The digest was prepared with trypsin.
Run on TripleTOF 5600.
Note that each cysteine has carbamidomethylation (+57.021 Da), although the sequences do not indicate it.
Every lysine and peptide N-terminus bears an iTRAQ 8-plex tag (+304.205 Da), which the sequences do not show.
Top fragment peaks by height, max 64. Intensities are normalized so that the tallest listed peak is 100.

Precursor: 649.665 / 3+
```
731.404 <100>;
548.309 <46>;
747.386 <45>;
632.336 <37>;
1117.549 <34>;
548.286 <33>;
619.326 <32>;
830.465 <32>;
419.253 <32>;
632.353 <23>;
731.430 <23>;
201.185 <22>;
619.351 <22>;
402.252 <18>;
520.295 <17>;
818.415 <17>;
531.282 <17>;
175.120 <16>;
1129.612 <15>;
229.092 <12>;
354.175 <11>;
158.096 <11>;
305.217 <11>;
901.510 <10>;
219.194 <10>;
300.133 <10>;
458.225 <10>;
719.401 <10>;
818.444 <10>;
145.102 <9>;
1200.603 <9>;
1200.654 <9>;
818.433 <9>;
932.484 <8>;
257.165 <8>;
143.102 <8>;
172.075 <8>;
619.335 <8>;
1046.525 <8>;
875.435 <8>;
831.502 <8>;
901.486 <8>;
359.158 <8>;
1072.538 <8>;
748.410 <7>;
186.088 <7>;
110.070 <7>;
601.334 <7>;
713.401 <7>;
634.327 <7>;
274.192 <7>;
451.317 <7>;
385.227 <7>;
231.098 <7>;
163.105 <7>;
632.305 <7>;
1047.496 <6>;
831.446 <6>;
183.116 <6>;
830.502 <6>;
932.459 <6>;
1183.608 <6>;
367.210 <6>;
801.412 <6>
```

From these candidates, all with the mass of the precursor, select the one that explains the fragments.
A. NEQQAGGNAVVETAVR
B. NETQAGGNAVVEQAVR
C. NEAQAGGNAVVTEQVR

C
Series b and y, matched ions: 5 for A, 4 for B and 18 for C.

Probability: 0.99
Peak assignments:
y(6): 731.40
b(2): 548.31
b(4): 747.39
y(5): 632.34
b(9): 1117.55
y(7): 830.47
b(1): 419.25
y(3): 402.25
a(2): 520.30
y(4): 531.28
y(1): 175.12
y(11): 1129.61
GGN internal: 229.09
y(8): 901.51
AGGN internal: 300.13
VTEQ internal: 458.23
a(4): 719.40
y(12): 1200.65
b(5): 818.43
b(7): 932.48
y(2)-NH3: 257.17
b(3): 619.34
b(8): 1046.53
TEQ internal: 359.16
NA internal: 186.09
b(3)-H2O: 601.33
y(6)-H2O: 713.40
y(2): 274.19
TE internal: 231.10
y(12)-NH3: 1183.61
b(5)-NH3: 801.41